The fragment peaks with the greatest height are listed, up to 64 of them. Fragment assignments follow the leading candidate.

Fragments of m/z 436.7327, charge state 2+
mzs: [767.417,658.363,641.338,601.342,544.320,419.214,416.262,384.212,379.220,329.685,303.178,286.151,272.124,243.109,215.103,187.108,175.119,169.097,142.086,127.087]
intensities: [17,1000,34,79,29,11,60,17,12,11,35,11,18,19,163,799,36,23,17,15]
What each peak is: 175.119 y1, 303.178 y2, 416.262 y3, 544.320 y4, 601.342 y5, 658.363 y6, 329.685 y6^2+, 379.220 y7^2+, 215.103 b2, 272.124 b3, 286.151 y2-17, 641.338 y6-17, 187.108 a2, 243.109 internal GGQ
Putative IDs:
- DVGGQLQR	near certain
Formula: C35H61N13O13
Calculated monoisotopic mass: 871.4512 Da
Explained intensity: 96%
Bonds covered: 7 of 7
Neutral mass: 871.451 Da

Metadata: The sample: run type: standard. The spectra were recorded with HCD fragmentation. The peptides are synthetic standards.